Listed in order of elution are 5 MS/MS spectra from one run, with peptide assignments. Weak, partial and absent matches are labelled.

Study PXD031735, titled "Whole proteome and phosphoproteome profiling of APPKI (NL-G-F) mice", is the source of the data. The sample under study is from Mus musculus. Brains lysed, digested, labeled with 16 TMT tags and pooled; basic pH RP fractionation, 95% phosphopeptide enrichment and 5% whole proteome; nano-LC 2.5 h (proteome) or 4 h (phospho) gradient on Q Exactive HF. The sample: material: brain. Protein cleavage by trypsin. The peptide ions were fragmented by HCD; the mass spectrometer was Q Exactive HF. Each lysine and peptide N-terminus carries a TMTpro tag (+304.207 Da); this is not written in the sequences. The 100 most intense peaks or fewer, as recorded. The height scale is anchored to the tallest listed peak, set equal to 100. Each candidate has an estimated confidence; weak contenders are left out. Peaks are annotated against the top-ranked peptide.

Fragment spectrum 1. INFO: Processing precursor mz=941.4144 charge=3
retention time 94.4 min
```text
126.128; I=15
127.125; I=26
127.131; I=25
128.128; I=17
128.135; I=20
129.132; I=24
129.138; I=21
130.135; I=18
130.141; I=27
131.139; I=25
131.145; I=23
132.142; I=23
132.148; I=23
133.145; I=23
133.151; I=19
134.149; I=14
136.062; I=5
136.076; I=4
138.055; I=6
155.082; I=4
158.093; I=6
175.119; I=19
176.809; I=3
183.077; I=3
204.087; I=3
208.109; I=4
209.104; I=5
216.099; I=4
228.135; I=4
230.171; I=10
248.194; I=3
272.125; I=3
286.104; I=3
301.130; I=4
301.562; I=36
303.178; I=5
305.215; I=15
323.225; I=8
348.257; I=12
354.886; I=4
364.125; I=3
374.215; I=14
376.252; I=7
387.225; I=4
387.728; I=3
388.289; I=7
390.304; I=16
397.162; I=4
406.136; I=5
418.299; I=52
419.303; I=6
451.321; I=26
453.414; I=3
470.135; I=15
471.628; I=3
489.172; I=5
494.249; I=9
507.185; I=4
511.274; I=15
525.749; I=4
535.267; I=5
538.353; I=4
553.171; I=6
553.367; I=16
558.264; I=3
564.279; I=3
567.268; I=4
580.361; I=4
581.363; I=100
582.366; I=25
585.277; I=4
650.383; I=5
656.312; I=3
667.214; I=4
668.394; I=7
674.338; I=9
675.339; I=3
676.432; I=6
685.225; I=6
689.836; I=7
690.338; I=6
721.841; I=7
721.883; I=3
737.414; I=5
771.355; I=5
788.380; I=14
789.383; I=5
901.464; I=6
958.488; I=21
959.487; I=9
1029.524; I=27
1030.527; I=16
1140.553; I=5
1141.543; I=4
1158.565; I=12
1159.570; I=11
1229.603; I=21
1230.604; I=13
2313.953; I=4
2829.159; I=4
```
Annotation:
  175.119 y(1) +R
  303.178 y(2) +Q
  374.215 y(3) +A
  511.274 y(4) +H
  674.338 y(5) +Y
  788.380 y(6) +N
  901.464 y(7) +L
  958.488 y(8) +G
  1029.524 y(9) +A
  1158.565 y(10) +E
  1229.603 y(11) +A
  418.299 b(1) +L
  581.363 b(2) +Y
  668.394 b(3) +S
  158.093 y(1)-NH3
  494.249 y(4)-NH3
  771.355 y(6)-NH3
  1140.553 y(10)-H2O
  650.383 b(3)-H2O
  737.414 b(4)-H3PO4
  390.304 a(1)
  553.367 a(2)
  209.104 int. HA
  216.099 int. TN
  228.135 int. NL
  272.125 int. AEA
  301.130 int. YH
  136.076 immonium Y
  305.215 whole tag
  126.128 reporter ion
  127.125 reporter ion
  127.131 reporter ion
  128.128 reporter ion
  128.135 reporter ion
  129.132 reporter ion
  129.138 reporter ion
  130.135 reporter ion
  130.141 reporter ion
  131.139 reporter ion
  131.145 reporter ion
  132.142 reporter ion
  132.148 reporter ion
  133.145 reporter ion
  133.151 reporter ion
  134.149 reporter ion
  419.303 b(1) iso1
  582.366 b(2) iso1
  675.339 y(5) iso1
  789.383 y(6) iso1
  959.487 y(8) iso1
  1030.527 y(9) iso1
  1159.570 y(10) iso1
  1230.604 y(11) iso1
Peptide: LYSS[+79.9663]M[+15.9949]S[+79.9663]DTNLAEAGLNYHAQR via the M+1 peak
Assignment confidence: low, 45%
Alternatives: LYSS[+79.9663]M[+15.9949]SDT[+79.9663]NLAEAGLNYHAQR via the M+1 peak - very low, 30%; LYSSM[+15.9949]S[+79.9663]DT[+79.9663]NLAEAGLNYHAQR via the M+1 peak - very low, 15%
The fragments leave the site open.

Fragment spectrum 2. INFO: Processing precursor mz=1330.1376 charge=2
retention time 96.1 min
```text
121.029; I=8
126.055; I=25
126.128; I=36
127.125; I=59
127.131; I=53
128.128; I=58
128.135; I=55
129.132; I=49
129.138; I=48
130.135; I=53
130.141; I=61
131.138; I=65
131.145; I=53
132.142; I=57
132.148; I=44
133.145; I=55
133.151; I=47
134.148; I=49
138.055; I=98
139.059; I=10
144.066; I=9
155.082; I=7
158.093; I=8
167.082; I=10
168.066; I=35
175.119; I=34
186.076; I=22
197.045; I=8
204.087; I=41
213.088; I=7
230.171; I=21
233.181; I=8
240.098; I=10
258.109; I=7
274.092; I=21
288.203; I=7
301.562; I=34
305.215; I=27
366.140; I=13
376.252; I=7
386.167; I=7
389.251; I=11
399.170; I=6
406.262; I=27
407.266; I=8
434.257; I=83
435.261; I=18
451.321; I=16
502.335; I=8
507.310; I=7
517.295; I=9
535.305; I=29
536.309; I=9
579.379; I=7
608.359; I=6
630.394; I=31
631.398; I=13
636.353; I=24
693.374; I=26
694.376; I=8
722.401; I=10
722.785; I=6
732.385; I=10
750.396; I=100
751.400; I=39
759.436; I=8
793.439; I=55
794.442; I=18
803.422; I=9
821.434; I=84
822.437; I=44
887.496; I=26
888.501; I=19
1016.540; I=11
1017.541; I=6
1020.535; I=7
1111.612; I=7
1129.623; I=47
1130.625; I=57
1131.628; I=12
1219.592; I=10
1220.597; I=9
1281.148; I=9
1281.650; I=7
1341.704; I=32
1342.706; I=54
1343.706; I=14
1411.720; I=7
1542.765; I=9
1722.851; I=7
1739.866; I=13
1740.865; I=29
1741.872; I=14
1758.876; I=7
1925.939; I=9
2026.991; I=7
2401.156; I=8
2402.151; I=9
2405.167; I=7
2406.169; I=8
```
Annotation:
  175.119 y(1) +R
  288.203 y(2) +I
  389.251 y(3) +T
  502.335 y(4) +L
  630.394 y(5) +Q
  759.436 y(6) +E
  887.496 y(7) +Q
  1016.540 y(8) +E
  1129.623 y(9) +L
  1341.704 y(11) +PD
  434.257 b(1) +E
  535.305 b(2) +T
  636.353 b(3) +T
  693.374 b(4) +G
  750.396 b(5) +G
  821.434 b(6) +A
  158.093 y(1)-NH3
  1111.612 y(9)-H2O
  1739.866 y(15)-H3PO4
  517.295 b(2)-H2O
  732.385 b(5)-H2O
  803.422 b(6)-H2O
  1219.592 b(10)-H3PO4
  406.262 a(1)
  507.310 a(2)
  608.359 a(3)
  722.401 a(5)
  793.439 a(6)
  213.088 int. PD
  240.098 int. EQ-H2O
  258.109 int. EQ
  386.167 int. QEQ
  305.215 whole tag
  126.128 reporter ion
  127.125 reporter ion
  127.131 reporter ion
  128.128 reporter ion
  128.135 reporter ion
  129.132 reporter ion
  129.138 reporter ion
  130.135 reporter ion
  130.141 reporter ion
  131.138 reporter ion
  131.145 reporter ion
  132.142 reporter ion
  132.148 reporter ion
  133.145 reporter ion
  133.151 reporter ion
  134.148 reporter ion
  407.266 a(1) iso1
  435.261 b(1) iso1
  536.309 b(2) iso1
  631.398 y(5) iso1
  694.376 b(4) iso1
  751.400 b(5) iso1
  794.442 a(6) iso1
  822.437 b(6) iso1
  888.501 y(7) iso1
  1017.541 y(8) iso1
  1130.625 y(9) iso1
  1131.628 y(9) iso2
  1220.597 b(10)-H3PO4 iso1
  1342.706 y(11) iso1
  1343.706 y(11) iso2
  1740.865 y(15)-H3PO4 iso1
  1741.872 y(15)-H3PO4 iso2
Peptide: ETTGGAPTMS[+79.9663]PDLEQEQLTIR via the M+1 peak
Assignment confidence: high, 98%

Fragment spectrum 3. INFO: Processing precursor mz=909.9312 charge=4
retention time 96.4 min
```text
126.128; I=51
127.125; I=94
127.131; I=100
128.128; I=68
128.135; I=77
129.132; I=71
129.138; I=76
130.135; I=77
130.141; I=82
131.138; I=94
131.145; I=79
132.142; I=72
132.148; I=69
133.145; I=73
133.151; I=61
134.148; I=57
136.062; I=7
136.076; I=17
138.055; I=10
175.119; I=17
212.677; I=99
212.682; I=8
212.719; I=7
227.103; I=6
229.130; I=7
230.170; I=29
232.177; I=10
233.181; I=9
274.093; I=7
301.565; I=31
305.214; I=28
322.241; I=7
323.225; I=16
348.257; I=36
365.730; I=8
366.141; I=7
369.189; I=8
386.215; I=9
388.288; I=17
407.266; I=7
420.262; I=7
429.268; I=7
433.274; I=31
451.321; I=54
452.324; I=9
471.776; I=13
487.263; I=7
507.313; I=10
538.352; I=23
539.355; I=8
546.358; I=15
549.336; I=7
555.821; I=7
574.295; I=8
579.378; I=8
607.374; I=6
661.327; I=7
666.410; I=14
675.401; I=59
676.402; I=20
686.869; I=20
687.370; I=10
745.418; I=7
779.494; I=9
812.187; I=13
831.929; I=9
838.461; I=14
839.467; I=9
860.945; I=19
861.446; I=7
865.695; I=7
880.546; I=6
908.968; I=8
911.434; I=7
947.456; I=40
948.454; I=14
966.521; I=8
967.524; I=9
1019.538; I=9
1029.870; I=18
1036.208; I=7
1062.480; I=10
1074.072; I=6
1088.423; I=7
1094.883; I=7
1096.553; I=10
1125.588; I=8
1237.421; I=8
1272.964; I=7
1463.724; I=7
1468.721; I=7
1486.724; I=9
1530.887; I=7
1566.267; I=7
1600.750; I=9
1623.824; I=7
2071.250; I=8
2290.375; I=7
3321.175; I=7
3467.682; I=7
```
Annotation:
  175.119 y(1) +R
  386.215 y(3) +PN
  487.263 y(4) +T
  574.295 y(5) +S
  661.327 y(6) +S
  947.456 y(9) +SAQ
  1062.480 y(10) +D
  1623.824 y(12) +KE
  471.776 b(6) 2+
  369.189 y(3)-NH3
  365.730 b(4)-H2O 2+
  555.821 b(8)-H3PO4 2+
  686.869 b(10)-H3PO4 2+
  305.214 whole tag
  126.128 reporter ion
  127.125 reporter ion
  127.131 reporter ion
  128.128 reporter ion
  128.135 reporter ion
  129.132 reporter ion
  129.138 reporter ion
  130.135 reporter ion
  130.141 reporter ion
  131.138 reporter ion
  131.145 reporter ion
  132.142 reporter ion
  132.148 reporter ion
  133.145 reporter ion
  133.151 reporter ion
  134.148 reporter ion
  687.370 b(10)-H3PO4 2+ iso1
  948.454 y(9) iso1
Peptide: RTSVHGVS[+79.9663]FDIS[+79.9663]FDKEDSAQSSTPNR via the M+1 peak
Assignment confidence: high, 98%

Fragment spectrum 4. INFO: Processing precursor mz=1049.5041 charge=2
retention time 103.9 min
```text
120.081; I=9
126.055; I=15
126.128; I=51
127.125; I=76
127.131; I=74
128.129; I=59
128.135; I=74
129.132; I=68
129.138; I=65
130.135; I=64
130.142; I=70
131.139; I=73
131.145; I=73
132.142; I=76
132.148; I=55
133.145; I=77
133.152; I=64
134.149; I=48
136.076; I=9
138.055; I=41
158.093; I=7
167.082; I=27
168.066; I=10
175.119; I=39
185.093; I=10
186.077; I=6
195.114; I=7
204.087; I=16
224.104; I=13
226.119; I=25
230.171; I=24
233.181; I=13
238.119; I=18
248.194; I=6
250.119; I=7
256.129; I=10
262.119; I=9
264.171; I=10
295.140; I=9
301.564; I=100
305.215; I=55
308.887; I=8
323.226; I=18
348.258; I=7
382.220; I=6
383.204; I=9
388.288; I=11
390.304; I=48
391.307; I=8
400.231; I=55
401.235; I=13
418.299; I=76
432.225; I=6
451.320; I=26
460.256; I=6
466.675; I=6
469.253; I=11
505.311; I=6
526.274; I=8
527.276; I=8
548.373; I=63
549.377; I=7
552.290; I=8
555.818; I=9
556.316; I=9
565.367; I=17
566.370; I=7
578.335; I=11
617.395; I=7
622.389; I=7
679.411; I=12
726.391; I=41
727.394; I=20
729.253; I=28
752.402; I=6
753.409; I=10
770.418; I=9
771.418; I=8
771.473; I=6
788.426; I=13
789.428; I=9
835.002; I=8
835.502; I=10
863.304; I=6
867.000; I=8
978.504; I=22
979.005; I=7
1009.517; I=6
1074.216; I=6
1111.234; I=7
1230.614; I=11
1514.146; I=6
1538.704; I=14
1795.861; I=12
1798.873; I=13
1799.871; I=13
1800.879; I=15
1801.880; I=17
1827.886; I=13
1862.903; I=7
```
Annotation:
  175.119 y(1) +R
  400.231 y(3) +PQ
  788.426 y(7)
  418.299 b(1) +L
  565.367 b(2) +F
  622.389 b(3) +G
  679.411 b(4) +G
  158.093 y(1)-NH3
  382.220 y(3)-H2O
  383.204 y(3)-NH3
  469.253 y(4)-H2O
  770.418 y(7)-H2O
  390.304 a(1)
  262.119 int. FGG
  120.081 immonium F
  305.215 whole tag
  126.128 reporter ion
  127.125 reporter ion
  127.131 reporter ion
  128.129 reporter ion
  128.135 reporter ion
  129.132 reporter ion
  129.138 reporter ion
  130.135 reporter ion
  130.142 reporter ion
  131.139 reporter ion
  131.145 reporter ion
  132.142 reporter ion
  132.148 reporter ion
  133.145 reporter ion
  133.152 reporter ion
  134.149 reporter ion
  391.307 a(1) iso1
  401.235 y(3) iso1
  566.370 b(2) iso1
  771.418 y(7)-H2O iso1
  789.428 y(7) iso1
Peptide: LFGGFNS[+79.9663]SDTVTSPQR via the M+1 peak
Assignment confidence: very low, 35%
Alternatives: LFGGFNSSDTVTS[+79.9663]PQR via the M+1 peak - very low, 35%; LFGGFNSS[+79.9663]DTVTSPQR via the M+1 peak - very low, 15%
The fragments leave the site open.

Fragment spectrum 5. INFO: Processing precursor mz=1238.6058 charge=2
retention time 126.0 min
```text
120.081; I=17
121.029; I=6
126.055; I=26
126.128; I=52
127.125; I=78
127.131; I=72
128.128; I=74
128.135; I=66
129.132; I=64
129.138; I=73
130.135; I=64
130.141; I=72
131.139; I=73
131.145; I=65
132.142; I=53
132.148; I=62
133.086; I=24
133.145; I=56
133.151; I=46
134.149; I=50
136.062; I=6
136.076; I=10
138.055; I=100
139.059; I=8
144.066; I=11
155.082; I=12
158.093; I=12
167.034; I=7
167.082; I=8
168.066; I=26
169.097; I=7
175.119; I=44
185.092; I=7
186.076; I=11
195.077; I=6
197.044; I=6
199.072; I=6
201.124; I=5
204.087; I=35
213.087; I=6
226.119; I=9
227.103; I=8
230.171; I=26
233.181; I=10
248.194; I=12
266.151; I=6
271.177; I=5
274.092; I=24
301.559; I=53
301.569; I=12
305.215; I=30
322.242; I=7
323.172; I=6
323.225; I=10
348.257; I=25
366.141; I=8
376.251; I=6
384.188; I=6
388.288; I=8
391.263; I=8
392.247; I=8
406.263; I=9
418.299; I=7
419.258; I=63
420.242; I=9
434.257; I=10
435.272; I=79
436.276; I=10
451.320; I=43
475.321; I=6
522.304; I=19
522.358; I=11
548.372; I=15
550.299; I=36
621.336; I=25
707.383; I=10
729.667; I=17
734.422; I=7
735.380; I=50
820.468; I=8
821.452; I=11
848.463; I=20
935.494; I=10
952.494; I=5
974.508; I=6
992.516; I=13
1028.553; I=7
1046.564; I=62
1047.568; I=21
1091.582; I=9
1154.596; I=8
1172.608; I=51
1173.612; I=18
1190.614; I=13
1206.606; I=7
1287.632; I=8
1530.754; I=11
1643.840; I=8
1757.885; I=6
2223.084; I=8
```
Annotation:
  175.119 y(1) +R
  435.272 y(3) +FI
  734.422 y(6) +ALD
  821.452 y(7) +S
  1046.564 y(9) +PQ
  419.258 b(1) +N
  550.299 b(2) +M
  621.336 b(3) +A
  735.380 b(4) +N
  848.463 b(5) +L
  935.494 b(6) +S
  992.516 b(7) +G
  1091.582 b(8) +V
  1206.606 b(9) +N[+0.9840]
  158.093 y(1)-NH3
  271.177 y(2)-NH3
  1028.553 y(9)-H2O
  1172.608 y(11)-H3PO4
  1287.632 y(12)-H3PO4
  1530.754 y(15)-H3PO4
  1643.840 y(16)-H3PO4
  1757.885 y(17)-H3PO4
  974.508 b(7)-H2O
  391.263 a(1)
  522.304 a(2)
  707.383 a(4)
  820.468 a(5)
  201.124 int. LS
  226.119 int. PQ
  384.188 int. PQSA
  120.081 immonium F
  305.215 whole tag
  126.128 reporter ion
  127.125 reporter ion
  127.131 reporter ion
  128.128 reporter ion
  128.135 reporter ion
  129.132 reporter ion
  129.138 reporter ion
  130.135 reporter ion
  130.141 reporter ion
  131.139 reporter ion
  131.145 reporter ion
  132.142 reporter ion
  132.148 reporter ion
  133.145 reporter ion
  133.151 reporter ion
  134.149 reporter ion
  436.276 y(3) iso1
  1047.568 y(9) iso1
  1173.612 y(11)-H3PO4 iso1
Peptide: NMANLSGVN[+0.9840]GS[+79.9663]PQSALDFIR
Assignment confidence: fairly high, 90%